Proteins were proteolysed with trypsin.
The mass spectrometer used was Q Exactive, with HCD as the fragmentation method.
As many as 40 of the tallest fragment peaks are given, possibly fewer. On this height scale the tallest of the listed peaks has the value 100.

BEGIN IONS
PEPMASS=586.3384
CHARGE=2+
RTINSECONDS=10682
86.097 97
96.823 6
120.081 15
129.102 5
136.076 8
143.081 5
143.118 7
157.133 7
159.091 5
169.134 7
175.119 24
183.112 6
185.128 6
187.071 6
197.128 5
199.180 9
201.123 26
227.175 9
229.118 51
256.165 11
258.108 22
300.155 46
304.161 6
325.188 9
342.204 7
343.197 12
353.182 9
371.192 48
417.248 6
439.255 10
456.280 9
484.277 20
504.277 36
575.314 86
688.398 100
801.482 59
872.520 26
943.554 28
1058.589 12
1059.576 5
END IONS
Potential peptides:
1) LDAALLASLER, probability 0.99
Molecular formula: C51H90N14O17
Monoisotopic mass: 1170.6608 Da
Mass error: +1.2 ppm
Share of listed intensity explained: 89%
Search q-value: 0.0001
Precursor neutral mass: 1170.662 Da
Ion assignments:
- immonium L/I, 86.097
- int AA, 143.081
- int AL-CO, 157.133
- y1, 175.119
- int AL, 185.128
- int DA, 187.071
- int LL-CO, 199.180
- a2, 201.123
- int LL, 227.175
- b2, 229.118
- int AAL, 256.165
- int DAA, 258.108
- b3, 300.155
- y2, 304.161
- a4, 343.197
- b4-H2O, 353.182
- b4, 371.192
- y3, 417.248
- a5, 456.280
- b5, 484.277
- y4, 504.277
- y5, 575.314
- y6, 688.398
- y7, 801.482
- y8, 872.520
- y9, 943.554
- y10, 1058.589